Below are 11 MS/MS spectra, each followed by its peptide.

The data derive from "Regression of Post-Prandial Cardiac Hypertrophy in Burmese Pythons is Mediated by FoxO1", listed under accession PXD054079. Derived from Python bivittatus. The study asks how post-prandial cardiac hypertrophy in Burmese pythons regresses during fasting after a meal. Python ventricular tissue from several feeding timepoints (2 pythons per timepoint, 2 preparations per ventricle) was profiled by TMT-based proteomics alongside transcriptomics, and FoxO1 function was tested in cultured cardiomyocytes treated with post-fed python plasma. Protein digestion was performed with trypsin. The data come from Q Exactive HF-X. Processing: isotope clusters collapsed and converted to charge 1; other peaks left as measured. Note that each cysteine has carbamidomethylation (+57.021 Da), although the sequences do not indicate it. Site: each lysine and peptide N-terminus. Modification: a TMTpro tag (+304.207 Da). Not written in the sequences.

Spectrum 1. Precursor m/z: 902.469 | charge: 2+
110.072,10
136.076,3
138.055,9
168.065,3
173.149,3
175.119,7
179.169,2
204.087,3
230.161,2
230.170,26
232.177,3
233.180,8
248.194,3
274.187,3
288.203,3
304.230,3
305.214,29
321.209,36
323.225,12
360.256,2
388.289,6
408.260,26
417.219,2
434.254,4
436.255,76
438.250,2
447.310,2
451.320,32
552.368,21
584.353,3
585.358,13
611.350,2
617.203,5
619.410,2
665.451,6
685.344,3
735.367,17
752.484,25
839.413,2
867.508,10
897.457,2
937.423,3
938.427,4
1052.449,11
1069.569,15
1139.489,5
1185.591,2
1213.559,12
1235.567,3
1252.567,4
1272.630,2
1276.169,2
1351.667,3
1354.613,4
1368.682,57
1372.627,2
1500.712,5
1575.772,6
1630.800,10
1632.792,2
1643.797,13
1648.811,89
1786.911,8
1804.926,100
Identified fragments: intact tag at 305.214, a1+ at 408.260, b1+ at 436.255, y1+ at 451.320, y2+ at 552.368, PSDSDD internal at 617.203, y3+ at 665.451, b4+ at 735.367, y4+ at 752.484, y5+ at 867.508, b6+ at 937.423, b7+ at 1052.449, y7+ at 1069.569, b8+ at 1139.489, b9+ at 1252.567, y10+ at 1368.682
Match: MPSDSDDSLTK 99%
Intensity explained: 43%
Cleavages seen: 7 of 10
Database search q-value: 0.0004
Neutral mass: 1802.923 Da

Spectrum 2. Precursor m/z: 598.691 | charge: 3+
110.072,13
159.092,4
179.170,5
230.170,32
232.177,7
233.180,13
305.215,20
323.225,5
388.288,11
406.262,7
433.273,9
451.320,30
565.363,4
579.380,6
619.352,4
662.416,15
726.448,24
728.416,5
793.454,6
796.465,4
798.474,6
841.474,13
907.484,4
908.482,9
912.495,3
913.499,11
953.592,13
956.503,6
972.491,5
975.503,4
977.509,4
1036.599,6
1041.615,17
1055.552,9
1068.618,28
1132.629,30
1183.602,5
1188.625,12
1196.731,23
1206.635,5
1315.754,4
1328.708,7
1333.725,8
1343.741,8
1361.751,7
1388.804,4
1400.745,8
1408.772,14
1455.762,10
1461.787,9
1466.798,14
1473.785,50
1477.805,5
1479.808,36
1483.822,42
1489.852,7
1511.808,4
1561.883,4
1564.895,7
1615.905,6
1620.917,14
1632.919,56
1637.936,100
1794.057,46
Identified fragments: intact tag at 305.215, b1+ at 406.262, y1+ at 451.320, y2+ at 579.380, y3+ at 726.448, y4+ at 841.474, b3+ at 953.592, y5+ at 956.503, b4+ at 1068.618, a6+ at 1315.754, b6+ at 1343.741, y6+ at 1388.804, parent+ at 1794.057
Match: TKDDFQK 99%
Intensity explained: 23%
Cleavages seen: 6 of 6
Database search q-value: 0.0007
Taxon: Python bivittatus
Neutral mass: 1793.051 Da

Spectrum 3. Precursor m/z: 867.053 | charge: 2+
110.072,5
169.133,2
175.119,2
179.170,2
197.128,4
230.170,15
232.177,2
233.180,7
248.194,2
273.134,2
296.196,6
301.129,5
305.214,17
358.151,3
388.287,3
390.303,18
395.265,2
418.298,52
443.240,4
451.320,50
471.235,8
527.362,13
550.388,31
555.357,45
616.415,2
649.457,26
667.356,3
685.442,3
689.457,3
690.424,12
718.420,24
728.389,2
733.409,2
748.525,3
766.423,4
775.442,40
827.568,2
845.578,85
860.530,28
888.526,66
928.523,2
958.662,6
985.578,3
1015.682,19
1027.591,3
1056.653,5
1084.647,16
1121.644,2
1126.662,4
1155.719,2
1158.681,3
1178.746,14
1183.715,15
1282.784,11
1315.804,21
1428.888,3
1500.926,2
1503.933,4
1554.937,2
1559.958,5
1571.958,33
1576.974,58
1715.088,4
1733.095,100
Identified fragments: immonium H at 110.072, PV-CO internal at 169.133, PV internal at 197.128, HY-CO internal at 273.134, PVV internal at 296.196, HY internal at 301.129, intact tag at 305.214, HYG internal at 358.151, a1+ at 390.303, PVVV internal at 395.265, b1+ at 418.298, y1+ at 451.320, HYGL internal at 471.235, a2+ at 527.362, y2+ at 550.388, b2+ at 555.357, y3+ at 649.457, a3+ at 690.424, b3+ at 718.420, y4+ at 748.525, b4+ at 775.442, y5+ at 845.578, a5+ at 860.530, b5+ at 888.526, y6+ at 958.662, b6+ at 985.578, y7+ at 1015.682, a7+ at 1056.653, b7+ at 1084.647, a8+ at 1155.719, y8+ at 1178.746, b8+ at 1183.715, b9+ at 1282.784, y9+ at 1315.804, parent+ at 1733.095
Match: LHYGLPVVVK 99%
Intensity explained: 80%
Cleavages seen: 9 of 9
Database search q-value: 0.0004
Taxon: Python bivittatus
Neutral mass: 1732.091 Da

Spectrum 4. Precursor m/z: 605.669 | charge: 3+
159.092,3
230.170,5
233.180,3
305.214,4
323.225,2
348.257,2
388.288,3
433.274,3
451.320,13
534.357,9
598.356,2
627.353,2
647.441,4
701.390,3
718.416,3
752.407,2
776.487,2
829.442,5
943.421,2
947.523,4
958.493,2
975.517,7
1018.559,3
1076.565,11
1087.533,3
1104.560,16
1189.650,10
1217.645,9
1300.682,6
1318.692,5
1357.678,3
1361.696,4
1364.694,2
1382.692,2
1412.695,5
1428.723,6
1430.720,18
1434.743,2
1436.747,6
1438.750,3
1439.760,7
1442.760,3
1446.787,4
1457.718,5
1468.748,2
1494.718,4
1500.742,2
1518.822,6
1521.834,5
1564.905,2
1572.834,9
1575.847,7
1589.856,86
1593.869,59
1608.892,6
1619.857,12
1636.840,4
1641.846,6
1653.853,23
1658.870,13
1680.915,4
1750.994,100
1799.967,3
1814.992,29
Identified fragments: intact tag at 305.214, b1+ at 433.274, y1+ at 451.320, y2-CH4SO+ at 534.357, y2+ at 598.356, y3-CH4SO+ at 647.441, b3-NH3+ at 701.390, b3+ at 718.416, y4-CH4SO+ at 776.487, b4-NH3+ at 829.442, a5+ at 947.523, b5-NH3+ at 958.493, b5+ at 975.517, a6+ at 1076.565, b6-NH3+ at 1087.533, b6+ at 1104.560, a7+ at 1189.650, b7+ at 1217.645, b8-CH4SO+ at 1300.682, parent+ at 1814.992
Match: QREQEELM[+15.9949]K 90%
Intensity explained: 24%
Cleavages seen: 6 of 8
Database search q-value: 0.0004
Taxon: Python bivittatus
Neutral mass: 1813.985 Da

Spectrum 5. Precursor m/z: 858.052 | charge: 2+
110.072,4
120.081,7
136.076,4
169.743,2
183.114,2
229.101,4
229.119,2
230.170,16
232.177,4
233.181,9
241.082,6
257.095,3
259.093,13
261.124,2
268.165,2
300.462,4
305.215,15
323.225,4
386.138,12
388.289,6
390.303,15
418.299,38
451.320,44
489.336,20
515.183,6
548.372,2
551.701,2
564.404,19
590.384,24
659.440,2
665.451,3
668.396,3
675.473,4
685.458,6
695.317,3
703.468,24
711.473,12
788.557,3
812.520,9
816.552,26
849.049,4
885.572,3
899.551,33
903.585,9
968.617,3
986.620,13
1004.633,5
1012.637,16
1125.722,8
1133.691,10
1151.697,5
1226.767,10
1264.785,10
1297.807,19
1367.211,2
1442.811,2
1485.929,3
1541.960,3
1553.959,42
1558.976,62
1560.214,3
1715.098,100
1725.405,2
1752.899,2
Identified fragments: immonium F at 120.081, intact tag at 305.215, a1+ at 390.303, b1+ at 418.299, y1+ at 451.320, b2+ at 489.336, y2+ at 564.404, b3+ at 590.384, a4+ at 675.473, b4-H2O+ at 685.458, b4+ at 703.468, y3+ at 711.473, a5+ at 788.557, y4+ at 812.520, b5+ at 816.552, parent-H2O++ at 849.049, b6-H2O+ at 885.572, y5+ at 899.551, b6+ at 903.585, b7-H2O+ at 986.620, b7+ at 1004.633, y6+ at 1012.637, y7+ at 1125.722, b8-H2O+ at 1133.691, b8+ at 1151.697, y8+ at 1226.767, b9+ at 1264.785, y9+ at 1297.807, parent+ at 1715.098
Match: IATLISTFLK 99%
Intensity explained: 68%
Cleavages seen: 9 of 9
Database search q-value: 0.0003
Taxon: Python bivittatus
Neutral mass: 1714.089 Da

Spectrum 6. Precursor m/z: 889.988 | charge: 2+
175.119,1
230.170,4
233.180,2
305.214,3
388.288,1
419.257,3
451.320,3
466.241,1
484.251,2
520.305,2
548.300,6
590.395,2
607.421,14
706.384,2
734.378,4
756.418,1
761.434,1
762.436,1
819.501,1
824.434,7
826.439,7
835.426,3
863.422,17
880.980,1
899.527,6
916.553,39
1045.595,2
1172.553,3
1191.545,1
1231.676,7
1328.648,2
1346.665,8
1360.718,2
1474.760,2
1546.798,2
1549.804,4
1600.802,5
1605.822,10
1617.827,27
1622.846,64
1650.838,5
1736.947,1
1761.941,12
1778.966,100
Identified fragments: intact tag at 305.214, b1+ at 419.257, y1+ at 451.320, PPDR internal at 466.241, a2+ at 520.305, b2+ at 548.300, y2-NH3+ at 590.395, y2+ at 607.421, a3+ at 706.384, b3+ at 734.378, y4+ at 819.501, a4+ at 835.426, b4+ at 863.422, parent-H2O++ at 880.980, y5-NH3+ at 899.527, y5+ at 916.553, y6+ at 1045.595, b7+ at 1172.553, y7+ at 1231.676, b8+ at 1328.648, y8+ at 1360.718, parent+ at 1778.966
Match: NEWEPPDRK 99%
Intensity explained: 57%
Cleavages seen: 7 of 8
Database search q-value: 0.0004
Taxon: Python bivittatus
Neutral mass: 1777.961 Da

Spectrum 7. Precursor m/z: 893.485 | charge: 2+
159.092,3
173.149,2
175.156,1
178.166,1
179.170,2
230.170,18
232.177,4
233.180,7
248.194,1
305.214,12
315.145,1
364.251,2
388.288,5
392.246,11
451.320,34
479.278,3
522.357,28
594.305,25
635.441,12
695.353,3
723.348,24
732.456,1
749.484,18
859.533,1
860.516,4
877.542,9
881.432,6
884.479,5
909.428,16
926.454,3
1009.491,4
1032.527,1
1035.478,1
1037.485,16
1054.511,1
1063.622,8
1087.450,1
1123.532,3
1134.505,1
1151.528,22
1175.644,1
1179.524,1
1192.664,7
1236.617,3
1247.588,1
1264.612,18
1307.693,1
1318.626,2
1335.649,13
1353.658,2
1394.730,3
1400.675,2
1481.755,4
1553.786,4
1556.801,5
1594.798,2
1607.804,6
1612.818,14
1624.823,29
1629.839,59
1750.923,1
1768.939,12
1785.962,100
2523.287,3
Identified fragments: immonium W at 159.092, intact tag at 305.214, WQ internal at 315.145, a1+ at 364.251, b1+ at 392.246, y1+ at 451.320, b2+ at 479.278, y2+ at 522.357, b3+ at 594.305, y3+ at 635.441, a4+ at 695.353, b4+ at 723.348, y4-NH3+ at 732.456, y4+ at 749.484, y5-NH3+ at 860.516, y5+ at 877.542, a5+ at 881.432, parent-H2O++ at 884.479, b5+ at 909.428, a6+ at 1009.491, b6+ at 1037.485, y6+ at 1063.622, a7+ at 1123.532, b7-NH3+ at 1134.505, b7+ at 1151.528, y7-NH3+ at 1175.644, y7+ at 1192.664, a8+ at 1236.617, b8-NH3+ at 1247.588, b8+ at 1264.612, y8+ at 1307.693, b9-NH3+ at 1318.626, b9+ at 1335.649, y9+ at 1394.730, parent+ at 1785.962
Match: SSDEWQNLAK 99%
Intensity explained: 69%
Cleavages seen: 9 of 9
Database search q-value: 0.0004
Taxon: Python bivittatus
Neutral mass: 1784.955 Da

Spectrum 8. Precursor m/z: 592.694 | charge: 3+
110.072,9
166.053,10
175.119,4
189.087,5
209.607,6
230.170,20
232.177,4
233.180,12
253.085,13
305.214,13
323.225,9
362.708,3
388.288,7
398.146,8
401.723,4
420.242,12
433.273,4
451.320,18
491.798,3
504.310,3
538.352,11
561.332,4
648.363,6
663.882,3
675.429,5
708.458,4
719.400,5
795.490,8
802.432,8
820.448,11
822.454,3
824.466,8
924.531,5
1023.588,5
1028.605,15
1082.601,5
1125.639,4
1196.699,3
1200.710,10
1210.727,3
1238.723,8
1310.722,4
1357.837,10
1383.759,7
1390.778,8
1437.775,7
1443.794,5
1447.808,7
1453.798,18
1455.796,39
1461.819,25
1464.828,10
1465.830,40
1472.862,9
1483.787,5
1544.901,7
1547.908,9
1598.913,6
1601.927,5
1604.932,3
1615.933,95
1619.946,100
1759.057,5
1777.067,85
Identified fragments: intact tag at 305.214, b1+ at 420.242, y1+ at 451.320, y2+ at 538.352, y4+ at 708.458, y5+ at 795.490, y6+ at 924.531, b5+ at 1125.639, a6+ at 1210.727, b6+ at 1238.723
Match: DKESGLSK 90%
Intensity explained: 10%
Cleavages seen: 7 of 7
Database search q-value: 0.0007
Taxon: Python bivittatus
Neutral mass: 1775.060 Da

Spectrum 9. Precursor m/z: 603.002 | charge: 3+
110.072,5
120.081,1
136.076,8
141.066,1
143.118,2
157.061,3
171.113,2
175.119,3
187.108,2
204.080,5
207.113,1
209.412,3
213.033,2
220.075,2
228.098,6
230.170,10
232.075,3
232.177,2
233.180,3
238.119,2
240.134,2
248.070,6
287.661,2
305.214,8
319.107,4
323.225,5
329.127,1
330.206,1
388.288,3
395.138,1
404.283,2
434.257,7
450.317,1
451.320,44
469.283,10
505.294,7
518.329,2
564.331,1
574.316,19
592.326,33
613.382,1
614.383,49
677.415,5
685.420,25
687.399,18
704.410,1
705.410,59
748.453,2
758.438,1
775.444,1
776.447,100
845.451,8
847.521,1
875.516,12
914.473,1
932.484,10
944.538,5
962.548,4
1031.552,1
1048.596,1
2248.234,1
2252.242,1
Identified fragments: immonium Y at 136.076, AV-CO internal at 143.118, AV internal at 171.113, VS internal at 187.108, CA-CO internal at 204.080, SC-CO internal at 220.075, CA internal at 232.075, SC internal at 248.070, intact tag at 305.214, SCA internal at 319.107, CAY internal at 395.138, b1+ at 434.257, y1+ at 451.320, b2+ at 505.294, a3+ at 564.331, b3-H2O+ at 574.316, b3+ at 592.326, y2+ at 614.383, a4+ at 677.415, y3+ at 685.420, b4-H2O+ at 687.399, b4+ at 705.410, a5+ at 748.453, b5-H2O+ at 758.438, b5+ at 776.447, y4+ at 845.451, a6+ at 847.521, b6+ at 875.516, y5-H2O+ at 914.473, y5+ at 932.484, b7-H2O+ at 944.538, b7+ at 962.548, y6+ at 1031.552
Match: EASLAVSCAYK 99%
Intensity explained: 85%
Cleavages seen: 10 of 10
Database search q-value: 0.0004
Taxon: Python bivittatus
Neutral mass: 1805.984 Da

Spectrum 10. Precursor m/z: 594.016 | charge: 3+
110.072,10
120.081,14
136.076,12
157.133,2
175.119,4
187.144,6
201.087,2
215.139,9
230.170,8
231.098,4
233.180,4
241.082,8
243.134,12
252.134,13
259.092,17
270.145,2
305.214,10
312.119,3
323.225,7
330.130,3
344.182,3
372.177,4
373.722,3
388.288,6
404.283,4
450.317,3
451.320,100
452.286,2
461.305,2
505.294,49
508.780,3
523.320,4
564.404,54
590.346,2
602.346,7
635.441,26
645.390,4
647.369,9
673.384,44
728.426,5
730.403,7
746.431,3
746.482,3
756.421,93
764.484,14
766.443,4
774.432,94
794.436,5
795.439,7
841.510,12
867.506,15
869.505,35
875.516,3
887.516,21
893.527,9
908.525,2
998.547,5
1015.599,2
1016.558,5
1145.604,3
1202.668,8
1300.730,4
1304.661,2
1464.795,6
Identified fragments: TI-CO internal at 187.144, EA internal at 201.087, TI internal at 215.139, EE-CO internal at 231.098, EE-H2O internal at 241.082, IE internal at 243.134, PAT-H2O internal at 252.134, EE internal at 259.092, PAT internal at 270.145, intact tag at 305.214, EEA-H2O internal at 312.119, EEA internal at 330.130, TIE internal at 344.182, IEE internal at 372.177, y1+ at 451.320, b2+ at 505.294, y2+ at 564.404, b3+ at 602.346, y3+ at 635.441, a4+ at 645.390, b4+ at 673.384, b5-H2O+ at 756.421, y4+ at 764.484, b5+ at 774.432, b6-H2O+ at 869.505, y5-H2O+ at 875.516, b6+ at 887.516, y5+ at 893.527, b7-H2O+ at 998.547, b7+ at 1016.558, b8+ at 1145.604
Match: EAPATIEEALK 99%
Intensity explained: 78%
Cleavages seen: 9 of 10
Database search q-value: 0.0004
Taxon: Python bivittatus
Neutral mass: 1779.026 Da

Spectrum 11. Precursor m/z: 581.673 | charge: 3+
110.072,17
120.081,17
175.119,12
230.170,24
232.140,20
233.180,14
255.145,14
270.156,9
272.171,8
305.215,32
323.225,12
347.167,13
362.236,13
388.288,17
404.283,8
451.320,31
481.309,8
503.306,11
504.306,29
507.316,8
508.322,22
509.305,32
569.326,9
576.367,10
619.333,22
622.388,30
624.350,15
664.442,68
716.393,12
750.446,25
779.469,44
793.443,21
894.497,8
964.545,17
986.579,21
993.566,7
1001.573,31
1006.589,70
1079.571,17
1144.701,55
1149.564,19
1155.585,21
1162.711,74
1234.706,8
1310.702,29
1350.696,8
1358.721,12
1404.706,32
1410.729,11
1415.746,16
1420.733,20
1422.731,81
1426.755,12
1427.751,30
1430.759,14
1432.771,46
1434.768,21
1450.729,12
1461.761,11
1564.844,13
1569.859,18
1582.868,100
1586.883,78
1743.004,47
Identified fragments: immonium F at 120.081, intact tag at 305.215, b1+ at 362.236, y1+ at 451.320, a2+ at 481.309, b2+ at 509.305, b3+ at 622.388, y3+ at 664.442, b4+ at 750.446, y4+ at 779.469, y5+ at 894.497, b6+ at 964.545, y6+ at 993.566, b7+ at 1079.571, y8+ at 1234.706, parent+ at 1743.004
Match: GFLQVDDGRK 99%
Intensity explained: 25%
Cleavages seen: 8 of 9
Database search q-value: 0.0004
Taxon: Python bivittatus
Neutral mass: 1741.997 Da